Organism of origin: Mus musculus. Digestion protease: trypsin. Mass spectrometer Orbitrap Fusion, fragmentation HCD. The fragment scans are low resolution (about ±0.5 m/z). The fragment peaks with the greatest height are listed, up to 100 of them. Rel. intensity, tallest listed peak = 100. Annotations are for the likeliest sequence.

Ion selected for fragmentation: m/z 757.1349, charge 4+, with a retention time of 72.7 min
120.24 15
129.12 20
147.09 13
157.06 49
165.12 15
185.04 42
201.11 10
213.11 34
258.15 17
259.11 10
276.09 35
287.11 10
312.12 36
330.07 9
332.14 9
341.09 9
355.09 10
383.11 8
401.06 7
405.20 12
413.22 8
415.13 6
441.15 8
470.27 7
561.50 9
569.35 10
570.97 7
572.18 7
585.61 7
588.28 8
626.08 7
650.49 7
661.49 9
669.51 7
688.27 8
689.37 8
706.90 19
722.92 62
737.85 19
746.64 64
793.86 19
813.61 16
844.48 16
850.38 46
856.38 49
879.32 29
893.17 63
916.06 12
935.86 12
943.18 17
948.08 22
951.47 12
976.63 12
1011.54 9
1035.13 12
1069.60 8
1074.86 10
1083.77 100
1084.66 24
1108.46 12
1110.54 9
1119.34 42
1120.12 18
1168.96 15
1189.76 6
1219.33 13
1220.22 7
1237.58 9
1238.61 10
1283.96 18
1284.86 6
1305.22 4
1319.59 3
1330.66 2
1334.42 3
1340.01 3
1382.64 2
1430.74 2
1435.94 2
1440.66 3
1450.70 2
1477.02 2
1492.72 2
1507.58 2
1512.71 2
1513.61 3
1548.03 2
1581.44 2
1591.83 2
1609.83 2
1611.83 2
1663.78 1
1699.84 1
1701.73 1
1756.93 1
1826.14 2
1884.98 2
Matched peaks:
* 147.09 = y(1)
* 276.09 = y(2)
* 688.27 = y(6)
* 1108.46 = y(10)
* 1237.58 = y(11)
* 1512.71 = y(13)
* 1884.98 = y(16)
* 943.18 = y(16)^2
* 1035.13 = y(18)^2
* 1083.77 = y(19)^2
* 722.92 = y(19)^3
* 1119.34 = y(20)^2
* 746.64 = y(20)^3
* 1168.96 = y(21)^2
* 1219.33 = y(22)^2
* 1283.96 = y(23)^2
* 856.38 = y(23)^3
* 948.08 = y(25)^3
* 185.04 = b(2)
* 332.14 = b(3)
* 1513.61 = b(14)
* 1319.59 = b(24)^2
* 1440.66 = b(26)^2
* 129.12 = y(1)-H2O
* 258.15 = y(2)-H2O
* 1011.54 = b(10)-NH3
* 157.06 = a(2)
* 1110.54 = y(20)-NH3^2 or y(20)-H2O^2
* 120.24 = imm(F)
Assignment: ALFQETVAPAIEKDFKEGTFDANNLEK
Match confidence: 99%
Modifications: none | Calculated mass: 3024.5080 Da | Share of listed intensity explained: 49% | Bonds covered: 16 of 26 | Precursor neutral mass: 3024.510 Da | Order not shown by the fragments: A1-L2, A10-I11, E12-D14, F15-K16, G18-D21, A22-N24